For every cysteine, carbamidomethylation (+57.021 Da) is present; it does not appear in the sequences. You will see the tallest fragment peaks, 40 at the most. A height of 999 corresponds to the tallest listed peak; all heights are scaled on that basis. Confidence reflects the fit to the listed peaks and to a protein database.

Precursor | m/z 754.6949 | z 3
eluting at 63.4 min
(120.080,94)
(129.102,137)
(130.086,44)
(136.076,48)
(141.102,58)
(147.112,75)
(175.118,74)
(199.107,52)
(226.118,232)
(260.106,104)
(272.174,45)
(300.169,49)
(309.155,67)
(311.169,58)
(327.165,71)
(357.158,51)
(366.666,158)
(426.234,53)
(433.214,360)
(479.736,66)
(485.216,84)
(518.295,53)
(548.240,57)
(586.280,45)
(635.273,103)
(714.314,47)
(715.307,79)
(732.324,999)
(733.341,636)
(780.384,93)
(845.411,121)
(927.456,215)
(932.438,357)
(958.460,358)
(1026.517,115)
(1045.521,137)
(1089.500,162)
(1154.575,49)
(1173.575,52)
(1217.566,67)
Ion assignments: 175.118: y(1)+ | 433.214: y(4)+ | 548.240: y(5)+ | 635.273: y(6)+ | 732.324: y(7)+ | 366.666: y(7)++ | 845.411: y(8)+ | 932.438: y(9)+ | 1045.521: y(10)+ | 1173.575: y(11)+ | 586.280: b(6)+ | 958.460: b(9)+ | 479.736: b(9)++ | 1089.500: b(10)+ | 1217.566: b(11)+ | 714.314: y(7)-H2O+ | 226.118: int PQ | 260.106: int QM | 357.158: int PQM | 485.216: int PQMQ | 120.080: immonium F
Leading candidate: KGPSSEFPQMQLSLPSDGSNR
Conf.: secure
Also possible: n/a
Modified residues: none
Molecular formula: C95H152N28O34S
Calculated monoisotopic mass: 2261.0746 Da
Matched intensity: 65%
Source protein: DNA replication ATP-dependent helicase/nuclease DNA2 (Dna2, Q6ZQJ5)
Residues: 228-248

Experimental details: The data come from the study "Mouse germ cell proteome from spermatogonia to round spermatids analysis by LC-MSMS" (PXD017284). The sample under study is from Mus musculus. The proteins underwent trypsin digestion. Acquisition: HCD on Q Exactive HF.